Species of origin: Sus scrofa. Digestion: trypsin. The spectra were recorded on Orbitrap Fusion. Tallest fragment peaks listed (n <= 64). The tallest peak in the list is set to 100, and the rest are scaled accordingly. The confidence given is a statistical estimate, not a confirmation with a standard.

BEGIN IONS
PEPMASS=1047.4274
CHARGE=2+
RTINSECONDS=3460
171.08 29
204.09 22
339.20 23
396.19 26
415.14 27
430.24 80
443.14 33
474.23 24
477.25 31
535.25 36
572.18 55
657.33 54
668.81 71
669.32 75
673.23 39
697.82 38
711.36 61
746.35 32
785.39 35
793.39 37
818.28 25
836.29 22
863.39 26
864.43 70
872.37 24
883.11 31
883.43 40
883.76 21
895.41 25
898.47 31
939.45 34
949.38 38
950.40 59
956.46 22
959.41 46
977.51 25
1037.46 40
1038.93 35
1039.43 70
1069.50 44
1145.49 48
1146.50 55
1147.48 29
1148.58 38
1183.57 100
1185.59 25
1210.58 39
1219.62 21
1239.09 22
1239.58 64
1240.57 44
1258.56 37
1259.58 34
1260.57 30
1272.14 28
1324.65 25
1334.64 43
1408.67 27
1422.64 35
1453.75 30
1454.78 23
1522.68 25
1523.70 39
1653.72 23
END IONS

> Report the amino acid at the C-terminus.
Lysine, symbol K.

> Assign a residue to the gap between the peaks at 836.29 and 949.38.
The separation is 113.09, consistent with leucine or isoleucine (L/I) at residue mass 113.08.

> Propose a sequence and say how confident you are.
C[Carboxymethyl]SGHETYLWSC[Carboxymethyl]PHSGWK
Confidence: 99%

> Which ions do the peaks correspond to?
m/z 415.14: a4
m/z 443.14: b4
m/z 477.25: y4
m/z 572.18: b5
m/z 673.23: b6
m/z 711.36: y6
m/z 818.28: b7-H2O
m/z 836.29: b7
m/z 872.37: y7
m/z 949.38: b8
m/z 959.41: y8
m/z 1038.93: parent-NH3^2
m/z 1039.43: parent-NH3^2 13C
m/z 1145.49: y9
m/z 1146.50: y9 13C
m/z 1240.57: y10-H2O
m/z 1522.68: y12
m/z 1523.70: y12 13C